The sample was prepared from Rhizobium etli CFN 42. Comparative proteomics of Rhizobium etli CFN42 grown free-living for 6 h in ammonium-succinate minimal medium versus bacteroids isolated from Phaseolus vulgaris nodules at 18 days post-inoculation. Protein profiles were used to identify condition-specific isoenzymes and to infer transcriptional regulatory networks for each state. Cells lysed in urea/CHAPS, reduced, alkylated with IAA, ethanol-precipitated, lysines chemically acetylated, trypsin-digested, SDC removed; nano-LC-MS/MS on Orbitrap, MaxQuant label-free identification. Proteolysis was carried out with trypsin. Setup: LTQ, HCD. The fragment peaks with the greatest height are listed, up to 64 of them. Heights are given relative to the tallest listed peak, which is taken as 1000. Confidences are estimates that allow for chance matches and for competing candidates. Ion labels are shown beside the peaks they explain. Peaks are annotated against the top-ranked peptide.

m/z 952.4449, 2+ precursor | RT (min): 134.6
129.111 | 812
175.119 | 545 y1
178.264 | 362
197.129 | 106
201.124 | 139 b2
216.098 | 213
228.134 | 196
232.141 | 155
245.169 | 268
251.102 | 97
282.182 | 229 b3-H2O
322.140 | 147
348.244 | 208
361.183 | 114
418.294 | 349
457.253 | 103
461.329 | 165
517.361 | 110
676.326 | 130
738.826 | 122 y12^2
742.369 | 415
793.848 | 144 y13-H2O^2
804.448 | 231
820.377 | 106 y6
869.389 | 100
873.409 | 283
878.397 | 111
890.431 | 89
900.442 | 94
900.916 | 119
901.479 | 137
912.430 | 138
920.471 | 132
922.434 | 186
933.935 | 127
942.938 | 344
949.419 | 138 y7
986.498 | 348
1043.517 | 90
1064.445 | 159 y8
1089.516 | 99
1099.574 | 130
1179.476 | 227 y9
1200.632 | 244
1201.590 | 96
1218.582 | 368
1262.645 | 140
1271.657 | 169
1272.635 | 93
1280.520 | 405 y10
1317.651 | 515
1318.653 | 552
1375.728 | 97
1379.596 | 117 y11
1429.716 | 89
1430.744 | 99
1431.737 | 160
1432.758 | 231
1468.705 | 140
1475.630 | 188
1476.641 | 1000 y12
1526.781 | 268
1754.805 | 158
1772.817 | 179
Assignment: LSVQPVTDDEWAEVC(cam)R
Confidence in the match: 99%
Other candidates: none found
PTMs: carbamidomethylation on C15 | Molecular formula: C81H126N22O29S | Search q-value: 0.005 | Protein match: Hypothetical conserved protein (RHE_CH03900, Q2K3E0) | Residues: 119-134 | Residues whose order the peaks leave open: L1-S2, V3-Q4, W11-C15